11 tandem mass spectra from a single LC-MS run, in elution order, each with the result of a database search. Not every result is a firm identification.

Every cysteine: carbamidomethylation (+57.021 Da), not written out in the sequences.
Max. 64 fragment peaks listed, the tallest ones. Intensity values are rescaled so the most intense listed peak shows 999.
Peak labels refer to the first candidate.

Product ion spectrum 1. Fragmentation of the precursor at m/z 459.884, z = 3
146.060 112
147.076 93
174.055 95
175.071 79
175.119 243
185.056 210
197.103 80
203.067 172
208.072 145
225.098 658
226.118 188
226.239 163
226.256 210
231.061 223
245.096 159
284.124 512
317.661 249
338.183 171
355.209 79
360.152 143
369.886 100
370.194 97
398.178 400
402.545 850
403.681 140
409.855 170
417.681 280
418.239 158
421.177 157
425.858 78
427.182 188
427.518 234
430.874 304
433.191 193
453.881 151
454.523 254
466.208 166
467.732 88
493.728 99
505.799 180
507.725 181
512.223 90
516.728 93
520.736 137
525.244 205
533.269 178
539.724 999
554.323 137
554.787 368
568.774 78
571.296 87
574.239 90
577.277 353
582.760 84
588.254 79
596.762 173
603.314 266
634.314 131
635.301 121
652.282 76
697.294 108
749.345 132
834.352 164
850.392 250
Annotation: 175.119: y1+ +R | 418.239: y3+ +KD | 533.269: y4+ +D | 634.314: y5+ +T | 317.661: y5++ | 749.345: y6+ +D | 850.392: y7+ +T | 520.736: y8++ +W[Trp->Kynurenin] | 577.277: y9++ +I | 430.874: y10+++ +H | 225.098: b2+ +SH | 338.183: b3+ +I | 512.223: y8-NH3++ | 197.103: a2+ | 453.881: p-H2O+++
Possible peptides:
1. SHIW[Trp->Kynurenin]TDTDKDR, highly likely
Mods: oxidation to kynurenine on W4 | Molecular formula: C57H88N18O22

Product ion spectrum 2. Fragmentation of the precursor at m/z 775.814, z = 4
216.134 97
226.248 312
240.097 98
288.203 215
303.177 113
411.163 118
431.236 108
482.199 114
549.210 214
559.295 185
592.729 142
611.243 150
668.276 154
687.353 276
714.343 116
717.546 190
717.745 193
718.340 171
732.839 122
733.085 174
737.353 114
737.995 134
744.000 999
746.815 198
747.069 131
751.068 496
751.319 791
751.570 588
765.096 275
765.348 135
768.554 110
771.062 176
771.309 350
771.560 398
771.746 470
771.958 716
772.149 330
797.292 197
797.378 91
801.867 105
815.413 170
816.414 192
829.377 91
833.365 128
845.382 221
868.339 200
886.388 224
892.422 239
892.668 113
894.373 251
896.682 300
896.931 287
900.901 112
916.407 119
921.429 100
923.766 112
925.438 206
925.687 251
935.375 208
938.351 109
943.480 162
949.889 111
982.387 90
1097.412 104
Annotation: 288.203: y2+ +IR | 718.340: y6+ | 833.365: y7+ +D | 894.373: y15++ | 411.163: b4+ | 482.199: b5+ +A | 611.243: b6+ +E | 868.339: b9+ +GEA | 982.387: b10+ +N | 1097.412: b11+ +D | 549.210: b11++ | 592.729: b12++ +S | 916.407: y8-H3PO4+ | 801.867: y14-H3PO4++ | 845.382: y15-H3PO4++ | 949.889: y16-NH3++ | 751.068: p-H3PO4++++ | 771.062: p-H2O++++ | 771.309: p-NH3++++ | 751.319: p-H3PO4++++ isotope | 751.570: p-H3PO4++++ 2nd isotope | 771.560: p-NH3++++ isotope
Possible peptides:
1. SGEHAEGEANDSQSGEKKEDT[Phospho]DGEDEIR selected as M+1, highly likely
Mods: phosphorylation on T21 | Molecular formula: C117H184N37O60P

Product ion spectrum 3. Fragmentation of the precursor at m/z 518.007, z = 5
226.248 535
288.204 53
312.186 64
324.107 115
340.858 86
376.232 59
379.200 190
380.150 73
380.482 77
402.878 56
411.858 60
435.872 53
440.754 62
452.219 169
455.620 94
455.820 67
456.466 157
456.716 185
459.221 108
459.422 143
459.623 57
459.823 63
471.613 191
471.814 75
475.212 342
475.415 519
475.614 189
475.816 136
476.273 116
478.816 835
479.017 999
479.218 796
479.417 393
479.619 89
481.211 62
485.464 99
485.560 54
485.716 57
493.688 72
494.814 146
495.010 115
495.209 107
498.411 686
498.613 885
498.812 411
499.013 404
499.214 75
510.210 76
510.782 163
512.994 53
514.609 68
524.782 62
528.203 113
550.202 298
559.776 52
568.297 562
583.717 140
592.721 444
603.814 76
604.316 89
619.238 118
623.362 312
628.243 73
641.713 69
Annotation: 288.204: y2+ +IR | 623.362: y5+ +PTH | 312.186: y5++ | 376.232: y6++ +K | 440.754: y7++ +E | 476.273: y8++ +A | 559.776: y9++ +S[Phospho] | 411.858: y10+++ +D | 324.107: b2+ +RS[Phospho] | 550.202: b4+ +PE | 493.688: b8++ | 641.713: b10++ +S[Phospho]E | 510.782: y9-H3PO4++ | 568.297: y10-H3PO4++ | 603.814: y11-H3PO4++ | 452.219: b4-H3PO4+ | 528.203: b9-H3PO4++ | 592.721: b10-H3PO4++ | 628.243: b11-H3PO4++ | 498.411: p-H3PO4^5 | 514.609: p-NH3^5 | 498.613: p-H3PO4^5 isotope | 498.812: p-H3PO4^5 2nd isotope | 499.013: p-H3PO4^5 3rd isotope | 604.316: y11-H3PO4++ isotope
Possible peptides:
1. RS[Phospho]PEPHDSS[Phospho]EADS[Phospho]AEKPTHIR, about even
2. RS[Phospho]PEPHDS[Phospho]SEADS[Phospho]AEKPTHIR, about even

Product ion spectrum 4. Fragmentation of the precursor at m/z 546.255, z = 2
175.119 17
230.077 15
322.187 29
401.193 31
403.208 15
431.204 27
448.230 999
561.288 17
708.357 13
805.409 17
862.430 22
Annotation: 561.288: y5+ | 708.357: y6+ +F | 805.409: y7+ +P | 403.208: y7++ | 862.430: y8+ +G | 230.077: b2+ +DN
Possible peptides:
1. DNGPFIN[Deamidated]GEK, highly likely
Mods: deamidation on N7 | Molecular formula: C47H70N12O18

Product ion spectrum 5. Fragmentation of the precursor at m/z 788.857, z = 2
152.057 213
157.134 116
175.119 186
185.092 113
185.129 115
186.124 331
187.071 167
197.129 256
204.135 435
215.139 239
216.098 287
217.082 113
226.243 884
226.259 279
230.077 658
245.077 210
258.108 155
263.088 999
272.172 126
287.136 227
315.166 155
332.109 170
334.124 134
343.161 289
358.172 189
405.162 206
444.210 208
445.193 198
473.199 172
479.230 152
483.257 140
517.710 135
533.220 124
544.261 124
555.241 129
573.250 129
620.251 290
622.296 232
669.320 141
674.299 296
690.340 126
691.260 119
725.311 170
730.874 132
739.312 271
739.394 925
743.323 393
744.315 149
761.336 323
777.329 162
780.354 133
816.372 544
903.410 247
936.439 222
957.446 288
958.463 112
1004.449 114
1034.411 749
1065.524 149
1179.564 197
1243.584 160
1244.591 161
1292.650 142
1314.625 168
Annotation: 263.088: y2+ +DE | 334.124: y3+ +A | 405.162: y4+ +A | 533.220: y5+ +Q | 620.251: y6+ +S | 816.372: y8+ +PV | 903.410: y9+ +S | 1004.449: y10+ +T | 230.077: b2+ +N[Deamidated]N | 343.161: b3+ +I | 444.210: b4+ +T | 573.250: b5+ +E | 674.299: b6+ +T | 761.336: b7+ +S | 957.446: b9+ +PV | 1243.584: b12+ +SQA | 1314.625: b13+ +A | 245.077: y2-H2O+ | 555.241: b5-H2O+ | 743.323: b7-H2O+ | 315.166: a3+ | 258.108: internal AAD | 287.136: internal SQA | 358.172: internal SQAA | 483.257: internal PVSQA | 1244.591: b12+ isotope
Possible peptides:
1. N[Deamidated]NITETSPVSQAADE, about even
2. NN[Deamidated]ITETSPVSQAADE, less likely

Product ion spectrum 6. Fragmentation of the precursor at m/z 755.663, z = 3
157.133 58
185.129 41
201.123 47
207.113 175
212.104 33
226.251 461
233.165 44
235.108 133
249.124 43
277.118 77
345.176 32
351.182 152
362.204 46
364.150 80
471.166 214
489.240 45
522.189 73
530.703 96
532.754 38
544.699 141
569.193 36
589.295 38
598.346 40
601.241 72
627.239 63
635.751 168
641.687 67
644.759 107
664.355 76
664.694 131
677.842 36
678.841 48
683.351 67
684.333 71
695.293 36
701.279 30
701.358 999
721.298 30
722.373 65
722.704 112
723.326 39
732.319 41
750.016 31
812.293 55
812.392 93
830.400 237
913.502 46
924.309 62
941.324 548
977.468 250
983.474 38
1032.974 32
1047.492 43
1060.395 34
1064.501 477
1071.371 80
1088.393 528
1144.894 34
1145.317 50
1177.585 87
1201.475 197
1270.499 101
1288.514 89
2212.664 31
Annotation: 362.204: y3+ +NTK | 701.358: y6+ +PNQ | 351.182: y6++ | 830.400: y7+ +E | 977.468: y8+ +F | 489.240: y8++ | 1064.501: y9+ +S | 532.754: y9++ | 1177.585: y10+ +I | 589.295: y10++ | 569.193: b5+ | 941.324: b8+ +ENE | 471.166: b8++ | 1088.393: b9+ +F | 544.699: b9++ | 1201.475: b10+ +I | 601.241: b10++ | 1288.514: b11+ +S | 644.759: b11++ | 345.176: y3-NH3+ | 683.351: y6-H2O+ | 684.333: y6-NH3+ | 812.392: y7-H2O+ | 1071.371: b9-NH3+ | 1270.499: b11-H2O+ | 635.751: b11-H2O++ | 1060.395: a9+ | 201.123: internal IS | 207.113: internal SF-CO | 212.104: internal PN | 235.108: internal SF | 249.124: internal EF-CO | 277.118: internal EF | 364.150: internal SFE
Possible peptides:
1. NSN[Deamidated]HDENEFISFEPNQNTK, about even
2. N[Deamidated]SNHDENEFISFEPNQNTK, about even

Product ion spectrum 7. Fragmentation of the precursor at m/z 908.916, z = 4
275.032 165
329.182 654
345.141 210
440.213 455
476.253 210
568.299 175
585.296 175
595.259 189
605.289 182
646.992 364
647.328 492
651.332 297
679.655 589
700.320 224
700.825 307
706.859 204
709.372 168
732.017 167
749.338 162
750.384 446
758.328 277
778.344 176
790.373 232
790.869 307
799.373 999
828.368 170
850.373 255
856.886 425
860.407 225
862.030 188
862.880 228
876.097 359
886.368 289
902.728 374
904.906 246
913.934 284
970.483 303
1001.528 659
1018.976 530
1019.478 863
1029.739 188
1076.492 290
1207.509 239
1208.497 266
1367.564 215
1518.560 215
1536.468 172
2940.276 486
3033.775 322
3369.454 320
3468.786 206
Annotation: 568.299: y10++ | 700.320: y12++ +PS[Phospho] | 799.373: y14++ +PT | 856.886: y15++ +D | 1019.478: y18++ +PN[Deamidated]L | 1076.492: y19++ +N | 329.182: b3+ +SIQ | 476.253: b4+ +F | 605.289: b5+ +E | 651.332: y12-H3PO4++ | 750.384: y14-H3PO4++ | 790.373: y14-H2O++ | 790.869: y14-NH3++ | 904.906: y16-NH3++ | 970.483: y18-H3PO4++ | 345.141: internal TEN | 440.213: internal NPN[Deamidated]L | 700.825: y12++ isotope
Possible peptides:
1. SIQFENGSSSTITENPN[Deamidated]LDPTPS[Phospho]PVHSQTQNPK, more likely than not
2. SIQFENGSSSTITEN[Deamidated]PNLDPTPS[Phospho]PVHSQTQNPK, less likely
3. SIQFEN[Deamidated]GSSSTITENPNLDPTPS[Phospho]PVHSQTQNPK, less likely

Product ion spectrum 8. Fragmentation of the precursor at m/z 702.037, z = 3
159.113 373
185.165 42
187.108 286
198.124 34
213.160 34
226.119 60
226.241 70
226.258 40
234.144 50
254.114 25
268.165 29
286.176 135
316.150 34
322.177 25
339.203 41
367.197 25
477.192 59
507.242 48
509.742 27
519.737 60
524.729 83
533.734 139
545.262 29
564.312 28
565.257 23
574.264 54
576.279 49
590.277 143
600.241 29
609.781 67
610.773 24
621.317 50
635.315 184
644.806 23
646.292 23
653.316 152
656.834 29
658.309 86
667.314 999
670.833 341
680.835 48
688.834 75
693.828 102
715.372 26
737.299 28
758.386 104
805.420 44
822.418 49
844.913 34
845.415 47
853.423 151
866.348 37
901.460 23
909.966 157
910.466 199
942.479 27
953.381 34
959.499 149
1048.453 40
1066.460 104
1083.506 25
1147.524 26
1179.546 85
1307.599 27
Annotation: 234.144: y2+ +SK | 507.242: y5+ +GTD | 822.418: y8+ +TTI | 758.386: y14++ | 853.423: y15++ +W[Trp->Kynurenin] | 909.966: y16++ +L | 959.499: y17++ +V | 187.108: b2+ +SV | 286.176: b3+ +V | 844.913: y15-NH3++ | 901.460: y16-NH3++ | 268.165: b3-H2O+ | 159.113: a2+ | 845.415: y15-NH3++ isotope | 910.466: y16++ isotope
Possible peptides:
1. SVVLW[Trp->Kynurenin]SIQDHITTIGTDSK, about even

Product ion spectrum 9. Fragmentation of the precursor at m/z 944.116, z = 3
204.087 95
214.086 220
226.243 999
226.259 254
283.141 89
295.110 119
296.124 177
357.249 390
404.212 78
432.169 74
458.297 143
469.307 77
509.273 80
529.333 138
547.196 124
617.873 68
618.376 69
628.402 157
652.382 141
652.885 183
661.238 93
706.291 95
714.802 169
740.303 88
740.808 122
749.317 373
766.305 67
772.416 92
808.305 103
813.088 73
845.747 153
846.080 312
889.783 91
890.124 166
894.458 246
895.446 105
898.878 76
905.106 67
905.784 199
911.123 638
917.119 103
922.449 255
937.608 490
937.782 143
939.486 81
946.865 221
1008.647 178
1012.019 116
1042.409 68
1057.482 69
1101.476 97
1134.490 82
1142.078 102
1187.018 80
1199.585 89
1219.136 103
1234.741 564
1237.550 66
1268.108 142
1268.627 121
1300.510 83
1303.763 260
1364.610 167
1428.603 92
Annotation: 357.249: y3+ +PLK | 458.297: y4+ +T | 529.333: y5+ +A | 628.402: y6+ +V | 937.608: y9+ +PLV | 469.307: y9++ | 1008.647: y10+ +A | 1234.741: y12+ +PE | 617.873: y12++ | 894.458: y17++ | 1142.078: y21++ | 1199.585: y22++ +D | 1268.108: y23++ +H | 845.747: y23+++ | 295.110: b2+ +FM[Oxidation] | 432.169: b3+ +H | 547.196: b4+ +D | 661.238: b5+ +N | 808.305: b6+ +F | 1042.409: b8+ +SF | 1300.510: b11+ +SGN | 1428.603: b12+ +K | 714.802: b12++ | 946.865: b16++ | 1101.476: b19++ +PLV | 1303.763: y13-H3PO4+ | 652.382: y13-H3PO4++ | 1219.136: y23-H3PO4++ | 706.291: b12-NH3++ | 749.317: b13-H3PO4++ | 911.123: p-H3PO4+++ | 922.449: p-CH4SO+++ | 937.782: p-H2O+++ | 618.376: y12++ isotope | 652.885: y13-H3PO4++ isotope | 846.080: y23+++ isotope
Possible peptides:
1. FM[Oxidation]HDNFSFSGNKS[Phospho]PEAPLVVATPLK selected as M+1, almost certain
Mods: oxidation on M2 and phosphorylation on S13 | Molecular formula: C125H190N31O40PS

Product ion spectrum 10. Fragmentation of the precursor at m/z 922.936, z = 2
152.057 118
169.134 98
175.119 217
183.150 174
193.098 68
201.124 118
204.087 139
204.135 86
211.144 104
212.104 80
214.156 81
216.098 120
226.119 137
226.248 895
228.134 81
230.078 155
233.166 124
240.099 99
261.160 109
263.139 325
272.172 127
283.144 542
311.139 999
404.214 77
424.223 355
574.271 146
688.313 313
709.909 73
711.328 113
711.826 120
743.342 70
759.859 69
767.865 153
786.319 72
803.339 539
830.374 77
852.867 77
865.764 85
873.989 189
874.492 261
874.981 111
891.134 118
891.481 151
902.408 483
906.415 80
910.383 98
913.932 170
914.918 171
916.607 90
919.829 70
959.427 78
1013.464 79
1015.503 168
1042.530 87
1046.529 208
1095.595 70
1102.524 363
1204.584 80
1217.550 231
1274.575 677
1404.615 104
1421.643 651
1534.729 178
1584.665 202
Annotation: 175.119: y1+ +R | 574.271: y5+ | 688.313: y6+ +N | 803.339: y7+ +D | 902.408: y8+ +V | 1102.524: y10+ +SL | 1217.550: y11+ +D | 1274.575: y12+ +G | 1421.643: y13+ +F | 711.328: y13++ | 1534.729: y14+ +I | 767.865: y14++ | 311.139: b2+ +YF | 424.223: b3+ +I | 743.342: b6+ +FGD | 830.374: b7+ +S | 1042.530: b9+ +LV | 786.319: y7-NH3+ | 1404.615: y13-NH3+ | 283.144: a2+ | 913.932: p-H2O++ | 201.124: internal SL | 230.078: internal DN | 233.166: internal FI-CO | 261.160: internal FI | 711.826: y13++ isotope
Possible peptides:
1. YFIFGDSLVDNGNNNR, almost certain
Mods: none | Molecular formula: C81H117N23O27

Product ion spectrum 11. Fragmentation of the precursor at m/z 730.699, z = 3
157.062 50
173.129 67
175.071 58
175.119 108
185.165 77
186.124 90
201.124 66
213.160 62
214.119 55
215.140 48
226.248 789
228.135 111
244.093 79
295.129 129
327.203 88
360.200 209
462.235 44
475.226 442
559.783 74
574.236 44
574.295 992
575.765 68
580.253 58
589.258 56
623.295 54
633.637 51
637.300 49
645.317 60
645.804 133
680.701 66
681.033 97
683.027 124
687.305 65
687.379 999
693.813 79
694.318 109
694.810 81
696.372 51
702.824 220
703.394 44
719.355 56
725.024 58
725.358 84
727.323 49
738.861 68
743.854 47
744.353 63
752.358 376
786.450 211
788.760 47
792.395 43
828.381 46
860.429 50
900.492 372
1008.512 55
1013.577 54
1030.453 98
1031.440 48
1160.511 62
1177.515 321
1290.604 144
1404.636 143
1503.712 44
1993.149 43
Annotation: 175.119: y1+ +R | 360.200: y3+ +AN | 475.226: y4+ +D | 574.295: y5+ +V | 687.379: y6+ +L | 786.450: y7+ +V | 900.492: y8+ +N | 1013.577: y9+ +L | 1008.512: y18++ | 175.071: b2+ +SS | 828.381: b8+ | 1030.453: b10+ +SN[Deamidated] | 1177.515: b11+ +F | 589.258: b11++ | 1290.604: b12+ +L | 645.804: b12++ | 1404.636: b13+ +N | 702.824: b13++ | 1503.712: b14+ +V | 752.358: b14++ | 792.395: y14-NH3++ | 157.062: b2-H2O+ | 244.093: b3-H2O+ | 580.253: b11-H2O++ | 693.813: b13-H2O++ | 694.318: b13-NH3++ | 743.854: b14-NH3++ | 725.024: p-NH3+++ | 173.129: internal SL-CO | 185.165: internal VL-CO | 186.124: internal NV-CO | 201.124: internal SL | 213.160: internal VL | 214.119: internal NV | 228.135: internal LN | 327.203: internal LNV | 725.358: p-NH3+++ isotope | 744.353: b14-NH3++ isotope
Possible peptides:
1. SSSLQSHTSN[Deamidated]FLNVLVDANR, highly likely
Mods: deamidation on N10 | Molecular formula: C92H148N28O34

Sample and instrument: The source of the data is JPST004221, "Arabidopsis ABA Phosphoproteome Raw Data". The sample comes from Arabidopsis thaliana. The study tracks how the Arabidopsis phosphoproteome responds to abscisic acid over time in shoots and roots. Two-week-old wild-type Col-0 seedlings were treated with 50 µM ABA for 0, 15, 30 and 90 min, with three independent biological replicates per condition. Experimental condition: strain: Col-0; genotype: wild type; material: shoot; treatment: abscisic acid (ABA); dose: 50 µM; time: 90 min; extract: phosphopeptide enrichment (HAMMOC). Peptides were generated by digestion with trypsin. Measured on Q Exactive (HCD).